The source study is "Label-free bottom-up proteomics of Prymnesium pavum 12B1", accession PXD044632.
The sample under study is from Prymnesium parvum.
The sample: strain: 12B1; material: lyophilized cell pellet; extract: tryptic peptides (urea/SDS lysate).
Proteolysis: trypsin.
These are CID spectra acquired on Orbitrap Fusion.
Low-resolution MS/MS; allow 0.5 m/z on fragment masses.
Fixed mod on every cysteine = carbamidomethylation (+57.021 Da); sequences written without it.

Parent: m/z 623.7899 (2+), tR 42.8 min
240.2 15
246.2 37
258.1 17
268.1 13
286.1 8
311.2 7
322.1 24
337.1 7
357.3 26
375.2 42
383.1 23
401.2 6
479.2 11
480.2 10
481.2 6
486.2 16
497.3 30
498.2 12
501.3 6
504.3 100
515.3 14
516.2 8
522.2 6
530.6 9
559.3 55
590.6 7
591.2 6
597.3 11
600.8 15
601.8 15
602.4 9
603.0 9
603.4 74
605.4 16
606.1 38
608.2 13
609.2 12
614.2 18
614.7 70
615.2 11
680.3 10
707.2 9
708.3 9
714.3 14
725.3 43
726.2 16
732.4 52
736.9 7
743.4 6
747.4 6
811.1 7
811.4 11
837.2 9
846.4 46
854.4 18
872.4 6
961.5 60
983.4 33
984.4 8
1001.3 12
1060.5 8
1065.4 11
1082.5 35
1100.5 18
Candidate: EGVDNEVEEVK
P(correct): 0.99
Mods: none | Precursor mass error: -5.8 ppm | Protein match: peptidylprolyl isomerase (AB1Y20_015325, A0AB34K159) | Protein positions: 339-349 | Organism: Prymnesium parvum | Precursor neutral mass: 1245.565 Da
Ion assignments: 246.2 [y(2)]; 375.2 [y(3)]; 504.3 [y(4)]; 603.4 [y(5)]; 732.4 [y(6)]; 846.4 [y(7)]; 961.5 [y(8)]; 1060.5 [y(9)]; 559.3 [y(10)²⁺]; 286.1 [b(3)]; 401.2 [b(4)]; 515.3 [b(5)]; 743.4 [b(7)]; 872.4 [b(8)]; 1001.3 [b(9)]; 1100.5 [b(10)]; 268.1 [b(3)-H2O]; 383.1 [b(4)-H2O]; 497.3 [b(5)-H2O]; 725.3 [b(7)-H2O]; 854.4 [b(8)-H2O]; 983.4 [b(9)-H2O]; 1082.5 [b(10)-H2O]; 258.1 [a(3)]; 614.7 [precursor-H2O²⁺]; 726.2 [b(7)-H2O 13C]